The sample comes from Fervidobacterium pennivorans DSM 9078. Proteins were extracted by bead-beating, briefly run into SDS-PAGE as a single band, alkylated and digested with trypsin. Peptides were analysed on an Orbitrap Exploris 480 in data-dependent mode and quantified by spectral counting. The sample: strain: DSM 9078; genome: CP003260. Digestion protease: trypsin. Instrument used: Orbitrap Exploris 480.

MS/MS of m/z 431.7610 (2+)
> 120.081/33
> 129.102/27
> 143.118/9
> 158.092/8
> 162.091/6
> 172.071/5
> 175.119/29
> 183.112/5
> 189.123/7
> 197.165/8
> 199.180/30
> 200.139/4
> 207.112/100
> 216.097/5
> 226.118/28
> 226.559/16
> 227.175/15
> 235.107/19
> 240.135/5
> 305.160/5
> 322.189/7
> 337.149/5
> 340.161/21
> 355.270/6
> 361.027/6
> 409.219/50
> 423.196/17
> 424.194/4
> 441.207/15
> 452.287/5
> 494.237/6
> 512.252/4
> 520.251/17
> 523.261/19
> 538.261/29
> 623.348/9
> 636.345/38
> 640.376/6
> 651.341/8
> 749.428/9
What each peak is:
175.119  y1
409.219  y3
523.261  y5
636.345  y6
749.428  y7
227.175  b2
158.092  y1-NH3
199.180  a2
Best hit: ILLGGYAR
Confidence: 98%
Mods: none
Formula: C40H67N11O10
Calculated monoisotopic mass: 861.5072 Da
Error: +0.2 ppm
Explained intensity: 31%
Cleavages seen: 5 of 7
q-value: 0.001
Protein: Metal-binding protein, possibly nucleic-acid binding protein (Ferpe_1049, H9UCB3)
Location: 53-60
Neutral mass: 861.507 Da
Likely co-fragmented peptide: KLLNGNLESFR (3+, m/z 430.91): y2 322.189, b3 355.270, y4 538.261, b6 640.376, y5 651.341